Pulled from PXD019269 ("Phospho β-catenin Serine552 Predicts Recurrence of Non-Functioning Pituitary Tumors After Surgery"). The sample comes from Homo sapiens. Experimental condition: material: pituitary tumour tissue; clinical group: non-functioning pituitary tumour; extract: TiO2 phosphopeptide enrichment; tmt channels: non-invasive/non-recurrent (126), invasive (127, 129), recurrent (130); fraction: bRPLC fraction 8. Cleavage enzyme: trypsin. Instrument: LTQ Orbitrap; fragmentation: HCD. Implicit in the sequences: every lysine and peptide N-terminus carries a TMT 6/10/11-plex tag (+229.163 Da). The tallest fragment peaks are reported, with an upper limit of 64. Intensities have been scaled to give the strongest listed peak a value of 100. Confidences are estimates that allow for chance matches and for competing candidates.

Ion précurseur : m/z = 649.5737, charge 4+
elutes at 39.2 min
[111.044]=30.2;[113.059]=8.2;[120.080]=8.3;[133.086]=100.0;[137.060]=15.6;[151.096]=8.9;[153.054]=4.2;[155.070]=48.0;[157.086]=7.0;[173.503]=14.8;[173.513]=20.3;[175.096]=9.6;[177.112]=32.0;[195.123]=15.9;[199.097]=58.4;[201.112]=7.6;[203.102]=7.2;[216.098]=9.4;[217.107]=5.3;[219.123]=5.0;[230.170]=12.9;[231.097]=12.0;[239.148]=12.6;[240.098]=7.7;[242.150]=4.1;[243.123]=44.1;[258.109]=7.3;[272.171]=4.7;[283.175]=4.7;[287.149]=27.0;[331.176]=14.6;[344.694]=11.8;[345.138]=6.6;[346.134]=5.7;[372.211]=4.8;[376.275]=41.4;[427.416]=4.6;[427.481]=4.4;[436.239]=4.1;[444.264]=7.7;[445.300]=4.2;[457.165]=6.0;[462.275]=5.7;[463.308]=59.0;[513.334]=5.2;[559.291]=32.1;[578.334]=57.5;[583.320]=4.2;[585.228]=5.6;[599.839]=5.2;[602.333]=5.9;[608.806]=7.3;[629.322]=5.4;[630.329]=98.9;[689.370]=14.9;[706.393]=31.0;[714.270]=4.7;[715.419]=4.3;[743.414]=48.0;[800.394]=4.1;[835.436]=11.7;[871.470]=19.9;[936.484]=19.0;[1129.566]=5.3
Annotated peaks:
y1	376.275
y2	463.308
y3	578.334
y4	706.393
y5	835.436
y6	936.484
b2	444.264
b3	559.291
b4	630.329
b5	743.414
b6	871.470
b9	1129.566
y2-H2O	445.300
y4-NH3	689.370
y4-H2O++	344.694
a4	602.333
a5	715.419
int TE-CO	203.102
int QS	216.098
int TE	231.097
int QE-H2O	240.098
int LQ	242.150
int QE	258.109
int SQE	345.138
int SGNS	346.134
tag ion	230.170
Best candidate: VDN[Deamidated]ALQSGNSQESVTEQDSK 99%
Molecular formula: C100[13C]8H177N27[15N]2O44 | Error: -2.2 ppm | Explained intensity: 49%